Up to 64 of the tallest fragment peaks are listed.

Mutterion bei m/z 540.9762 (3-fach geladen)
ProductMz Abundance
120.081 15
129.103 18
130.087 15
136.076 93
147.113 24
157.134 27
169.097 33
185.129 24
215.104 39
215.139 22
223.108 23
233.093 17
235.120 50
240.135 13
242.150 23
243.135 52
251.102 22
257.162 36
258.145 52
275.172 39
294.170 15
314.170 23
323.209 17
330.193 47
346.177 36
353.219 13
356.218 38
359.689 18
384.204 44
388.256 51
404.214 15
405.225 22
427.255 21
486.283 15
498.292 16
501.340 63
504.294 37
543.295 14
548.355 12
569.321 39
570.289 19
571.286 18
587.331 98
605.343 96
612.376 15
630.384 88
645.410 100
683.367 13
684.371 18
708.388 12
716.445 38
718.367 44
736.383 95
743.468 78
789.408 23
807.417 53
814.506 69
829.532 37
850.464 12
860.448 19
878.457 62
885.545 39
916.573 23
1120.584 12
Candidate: HPIGVTMAALELLQK 0.99
Chemical formula: C73H125N19O20S | Theoretical neutral mass: 1619.9069 Da | From protein: Chromosome 1, complete genome (FG00949.1, I1RBM1) | Species: Gibberella zeae | Measured neutral mass: 1619.907 Da | Order taken from the database: H1-P2, I3-G4
Annotation: 129.103 (y1-H2O), 130.087 (y1-NH3), 147.113 (y1), 157.134 (internal AL-CO), 185.129 (internal AL), 215.139 (internal LE-CO), 235.120 (b2), 242.150 (internal LQ), 243.135 (internal LE), 257.162 (y2-H2O), 258.145 (y2-NH3), 275.172 (y2), 294.170 (b6-H2O 2+), 314.170 (internal ALE), 330.193 (b3-H2O), 356.218 (internal LEL), 359.689 (b7-H2O 2+), 388.256 (y3), 404.214 (b8 2+), 405.225 (b4), 427.255 (internal ALEL), 486.283 (b5-H2O), 501.340 (y4), 504.294 (b5), 587.331 (b6-H2O), 605.343 (b6), 612.376 (y5-H2O), 630.384 (y5), 708.388 (a7), 718.367 (b7-H2O), 736.383 (b7), 743.468 (y6), 789.408 (b8-H2O), 807.417 (b8), 814.506 (y7), 850.464 (a9), 860.448 (b9-H2O), 878.457 (b9), 885.545 (y8), 1120.584 (b11)

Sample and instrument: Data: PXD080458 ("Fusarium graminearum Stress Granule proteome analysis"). Material from Fusarium graminearum was analysed. Sample details: extract: stress granule-enriched fraction. The proteins were cleaved with trypsin. Spectra were acquired on Q Exactive.